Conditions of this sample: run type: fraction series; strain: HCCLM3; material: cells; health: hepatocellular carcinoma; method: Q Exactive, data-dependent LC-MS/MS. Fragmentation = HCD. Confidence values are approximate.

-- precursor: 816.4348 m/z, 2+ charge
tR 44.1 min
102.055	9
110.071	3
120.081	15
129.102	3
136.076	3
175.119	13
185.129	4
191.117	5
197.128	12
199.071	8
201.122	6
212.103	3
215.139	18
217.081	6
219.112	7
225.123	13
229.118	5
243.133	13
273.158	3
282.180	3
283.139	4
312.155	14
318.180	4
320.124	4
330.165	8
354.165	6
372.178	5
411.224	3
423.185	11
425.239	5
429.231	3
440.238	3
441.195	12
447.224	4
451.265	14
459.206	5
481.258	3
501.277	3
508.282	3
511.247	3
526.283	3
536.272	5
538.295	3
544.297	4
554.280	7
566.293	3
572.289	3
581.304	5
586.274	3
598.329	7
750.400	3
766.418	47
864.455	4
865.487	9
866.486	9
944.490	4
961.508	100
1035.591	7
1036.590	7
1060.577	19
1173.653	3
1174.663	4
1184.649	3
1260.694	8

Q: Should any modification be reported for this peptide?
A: No, none.

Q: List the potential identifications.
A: ELESLVPNALDYIR (99%)

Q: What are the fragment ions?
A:
| m/z | ion |
|---|---|
| 175.119 | y1 |
| 451.265 | y3 |
| 566.293 | y4 |
| 864.455 | y7 |
| 961.508 | y8 |
| 481.258 | y8(2+) |
| 1060.577 | y9 |
| 1173.653 | y10 |
| 1260.694 | y11 |
| 243.133 | b2 |
| 372.178 | b3 |
| 459.206 | b4 |
| 572.289 | b5 |
| 944.490 | y8-17 |
| 225.123 | b2-18 |
| 354.165 | b3-18 |
| 441.195 | b4-18 |
| 554.280 | b5-18 |
| 102.055 | a1 |
| 215.139 | a2 |
| 544.297 | a5 |
| 185.129 | internal-AL |
| 197.128 | internal-VP |
| 199.071 | internal-ES-18 |
| 201.122 | internal-SL |
| 212.103 | internal-PN |
| 217.081 | internal-ES |
| 229.118 | internal-LD |
| 283.139 | internal-PNA |
| 312.155 | internal-LES-18 |
| 330.165 | internal-LES |
| 429.231 | internal-ESLV |
| 511.247 | internal-PNALD |
| 136.076 | imm(Y) |
| 1174.663 | y10 M+1 |

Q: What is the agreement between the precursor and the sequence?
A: Error -1.0 ppm vs. calculated m/z 816.4356.

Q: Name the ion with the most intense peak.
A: The peak at m/z 961.508 belongs to y8, i.e. the last 8 residues (PNALDYIR), charge 1+.

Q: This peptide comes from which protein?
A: U4/U6 small nuclear ribonucleoprotein Prp31 (PRPF31, Q8WWY3), residues 124 to 137.

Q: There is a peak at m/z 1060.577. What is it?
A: That's y9 at m/z 1060.577, in other words the last 9 residues (VPNALDYIR), charge 1+.